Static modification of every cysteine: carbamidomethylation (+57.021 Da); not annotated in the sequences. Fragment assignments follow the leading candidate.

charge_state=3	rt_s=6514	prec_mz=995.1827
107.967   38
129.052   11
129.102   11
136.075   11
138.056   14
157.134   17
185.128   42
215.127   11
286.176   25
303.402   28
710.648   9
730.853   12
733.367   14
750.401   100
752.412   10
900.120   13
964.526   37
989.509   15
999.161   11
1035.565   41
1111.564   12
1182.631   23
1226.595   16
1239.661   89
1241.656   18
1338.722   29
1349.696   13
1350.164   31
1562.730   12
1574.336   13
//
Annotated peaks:
m/z 750.40: y6
m/z 964.53: y8 +TL
m/z 1035.57: y9 +A
m/z 1182.63: y10 +F
m/z 1239.66: y11 +G
m/z 1338.72: y12 +V
m/z 1349.70: y23²⁺
m/z 900.12: y23³⁺
m/z 185.13: b2 +LA
m/z 286.18: b3 +T
m/z 1111.56: b10
m/z 1226.60: b11 +D
m/z 733.37: y6-NH3
m/z 157.13: a2
m/z 989.51: precursor-NH3³⁺
m/z 136.08: imm Y
Peptide call: LATPEDKQDIDKQYVGFATLPNQVHR
How sure: good
PTMs: none; Calculated monoisotopic mass: 2982.5199 Da; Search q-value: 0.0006; Precursor neutral mass: 2982.526 Da; Order not shown by the fragments: L1-A2, P4-I10, K12-Y14, T19-L20, P21-R26

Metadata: Taxon: Homo sapiens. Sample details: material: brain tissue; clinical group: idiopathic Parkinson's disease. The digesting enzyme was trypsin. Spectra were acquired by HCD fragmentation; the instrument was Q Exactive HF.